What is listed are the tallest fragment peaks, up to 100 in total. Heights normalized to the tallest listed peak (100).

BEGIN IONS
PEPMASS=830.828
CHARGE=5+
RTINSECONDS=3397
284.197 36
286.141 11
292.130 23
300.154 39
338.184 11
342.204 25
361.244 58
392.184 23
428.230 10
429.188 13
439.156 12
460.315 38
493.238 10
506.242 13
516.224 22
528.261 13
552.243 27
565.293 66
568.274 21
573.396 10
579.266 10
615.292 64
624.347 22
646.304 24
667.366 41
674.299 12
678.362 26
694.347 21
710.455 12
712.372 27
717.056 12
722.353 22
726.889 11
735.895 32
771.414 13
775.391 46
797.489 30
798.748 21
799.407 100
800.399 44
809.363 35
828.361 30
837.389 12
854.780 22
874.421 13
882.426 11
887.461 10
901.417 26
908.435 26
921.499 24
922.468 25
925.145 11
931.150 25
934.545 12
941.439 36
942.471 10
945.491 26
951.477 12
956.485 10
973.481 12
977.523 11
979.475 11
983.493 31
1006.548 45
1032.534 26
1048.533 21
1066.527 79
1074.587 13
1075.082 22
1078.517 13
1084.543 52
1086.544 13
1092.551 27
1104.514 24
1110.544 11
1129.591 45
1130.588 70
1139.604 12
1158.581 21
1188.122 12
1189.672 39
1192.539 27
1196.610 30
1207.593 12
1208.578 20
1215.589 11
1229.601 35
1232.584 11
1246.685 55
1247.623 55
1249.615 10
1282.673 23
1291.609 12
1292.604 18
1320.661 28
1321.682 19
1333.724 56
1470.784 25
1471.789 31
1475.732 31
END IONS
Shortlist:
1. ALVYQHSPSTYIDLAVDEHGLWAIHSGPGTHSHLVLTK [near certain, 99%]
PTMs: none; Theoretical neutral mass: 4149.1072 Da; Bond coverage: 21 of 37; Species: Homo sapiens; Measured neutral mass: 4149.104 Da
Ions assigned:
ion	m/z
b3	284.20
PST internal	286.14
YQ internal	292.13
DLA internal	300.15
IHS internal	338.18
IDL internal	342.20
y3	361.24
YID internal	392.18
GLWA internal	428.23
YQH internal	429.19
DEHG internal	439.16
y4	460.32
YQHS internal	516.22
VYQH internal	528.26
y5	573.40
b11-H2O^2	615.29
y13^2	667.37
y6	710.46
b6	712.37
y14-H2O^2	726.89
y14^2	735.90
a7	771.41
y7	797.49
b7	799.41
y24^3	854.78
y8	934.55
y18^2	977.52
b9	983.49
b10-H2O	1066.53
y20^2	1074.59
y20^2 13C	1075.08
b10	1084.54
y21-NH3^2	1130.59
y11	1189.67
y22^2	1196.61
b11-H2O	1229.60
y12	1246.69
b11	1247.62
y13	1333.72
y14	1470.78
y14 13C	1471.79
b13	1475.73

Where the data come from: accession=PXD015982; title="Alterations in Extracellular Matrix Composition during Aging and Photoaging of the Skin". In terms of species, the sample is from Homo sapiens. The study examines how intrinsic aging and photoaging change the proteomic composition of the human dermal extracellular matrix. Skin from six donors in two groups (likely young and aged) was sampled at the hip, the inner arm (sun-protected) and the forearm (sun-exposed). Each sample was split into sequential cellular, soluble ECM and insoluble ECM fractions, which were analysed separately. Sample conditions: material: skin, inner arm (sun-protected); extract: cellular fraction (NaCl/CHAPS). Proteins were digested with trypsin. Tandem mass spectra were obtained on LTQ Orbitrap Velos.